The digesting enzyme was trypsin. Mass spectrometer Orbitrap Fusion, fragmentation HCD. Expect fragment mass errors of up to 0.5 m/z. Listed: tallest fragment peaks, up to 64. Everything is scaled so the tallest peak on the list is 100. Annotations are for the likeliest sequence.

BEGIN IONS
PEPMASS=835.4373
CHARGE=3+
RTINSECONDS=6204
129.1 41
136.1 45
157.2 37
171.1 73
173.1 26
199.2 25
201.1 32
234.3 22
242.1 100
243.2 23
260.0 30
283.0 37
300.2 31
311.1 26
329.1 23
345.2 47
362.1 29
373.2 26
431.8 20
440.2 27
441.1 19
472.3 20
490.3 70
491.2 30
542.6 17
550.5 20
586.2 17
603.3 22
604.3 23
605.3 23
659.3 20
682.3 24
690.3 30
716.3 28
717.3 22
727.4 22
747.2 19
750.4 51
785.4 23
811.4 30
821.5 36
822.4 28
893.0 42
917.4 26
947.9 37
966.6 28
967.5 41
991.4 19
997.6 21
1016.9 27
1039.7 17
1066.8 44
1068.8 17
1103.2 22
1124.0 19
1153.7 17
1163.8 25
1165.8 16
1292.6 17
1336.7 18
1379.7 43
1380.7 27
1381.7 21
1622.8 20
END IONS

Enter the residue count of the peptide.
22 residues in total.

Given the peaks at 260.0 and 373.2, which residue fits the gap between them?
Delta = 113.2; match: leucine or isoleucine (L/I) (residue mass 113.1).

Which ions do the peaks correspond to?
129.1 [y1-H2O], 136.1 [imm(Y)], 171.1 [b2-H2O], 242.1 [b3-H2O], 260.0 [b3], 345.2 [y3-NH3 or a4], 362.1 [y3], 373.2 [b4], 431.8 [y11+++], 472.3 [y4-H2O], 490.3 [y4], 491.2 [y4 iso1], 603.3 [y5], 690.3 [y12++], 747.2 [y13++], 750.4 [y6], 811.4 [y14++], 821.5 [y7], 893.0 [y15++], 966.6 [y16++], 1066.8 [y18++], 1292.6 [y11], 1379.7 [y12], 1380.7 [y12 iso1]

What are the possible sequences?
{"STAISLFYELSENDLAFIKQSK": 0.99}

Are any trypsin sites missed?
Missed sites: 1, after K19.

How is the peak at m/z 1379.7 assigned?
m/z 1379.7 is identified as y12, representing the last 12 residues (SENDLAFIKQSK), charge 1+.

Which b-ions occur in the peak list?
b3 and b4.

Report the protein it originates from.
Elongation factor 2 (eef2.1.L, Q7ZXP8), residues 72 to 93 (other genes whose proteins hold it: 2).